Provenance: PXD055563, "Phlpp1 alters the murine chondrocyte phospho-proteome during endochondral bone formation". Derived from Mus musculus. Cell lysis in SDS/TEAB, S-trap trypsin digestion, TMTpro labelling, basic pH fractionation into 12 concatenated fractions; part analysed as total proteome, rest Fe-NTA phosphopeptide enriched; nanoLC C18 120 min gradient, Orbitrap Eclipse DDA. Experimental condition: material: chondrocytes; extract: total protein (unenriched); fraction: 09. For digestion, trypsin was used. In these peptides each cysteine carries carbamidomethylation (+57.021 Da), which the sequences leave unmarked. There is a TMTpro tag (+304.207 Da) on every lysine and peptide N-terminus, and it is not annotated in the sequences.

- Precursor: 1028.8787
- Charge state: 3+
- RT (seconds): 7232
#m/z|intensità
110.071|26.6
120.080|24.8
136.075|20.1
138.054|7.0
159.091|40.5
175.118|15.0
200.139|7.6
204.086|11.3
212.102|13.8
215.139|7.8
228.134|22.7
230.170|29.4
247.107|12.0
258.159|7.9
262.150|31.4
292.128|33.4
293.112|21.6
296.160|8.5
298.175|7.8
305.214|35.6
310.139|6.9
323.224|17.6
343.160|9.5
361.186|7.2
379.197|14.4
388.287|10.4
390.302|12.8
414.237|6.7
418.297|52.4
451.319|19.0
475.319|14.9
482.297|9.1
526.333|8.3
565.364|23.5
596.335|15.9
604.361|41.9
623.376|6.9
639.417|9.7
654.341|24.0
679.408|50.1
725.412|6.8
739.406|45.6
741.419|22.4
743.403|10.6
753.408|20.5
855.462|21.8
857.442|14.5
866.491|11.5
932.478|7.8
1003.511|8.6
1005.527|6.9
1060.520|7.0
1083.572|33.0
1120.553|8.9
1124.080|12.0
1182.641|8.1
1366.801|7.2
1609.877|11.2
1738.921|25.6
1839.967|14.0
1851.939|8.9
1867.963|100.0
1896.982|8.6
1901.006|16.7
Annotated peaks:
310.139: y2 +QY
418.297: b1 +L
565.364: b2 +F
679.408: b3 +N
1005.527: b6 +PND
1120.553: b7 +D
1609.877: b9 +GK
1738.921: b10 +E
1867.963: b11 +E
292.128: y2-H2O
293.112: y2-NH3
1124.080: b15-NH3^2
390.302: a1
1839.967: a11
296.160: int. PPT
623.376: int. PPTTLL
120.080: imm(F)
136.075: imm(Y)
159.091: imm(W)
305.214: tag ion
Interpretation: LFNPNDDGKEEPPTTLLWVQY 0.90
Calculated mass: 3083.6101 Da | Share of listed intensity explained: 44% | Bond coverage: 9 of 20 | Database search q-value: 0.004 | Protein match: N-alpha-acetyltransferase 15, NatA auxiliary subunit (Naa15, Q80UM3) | Species: Mus musculus | Neutral mass: 3083.614 Da | Peptide ends: one end was not made by the enzyme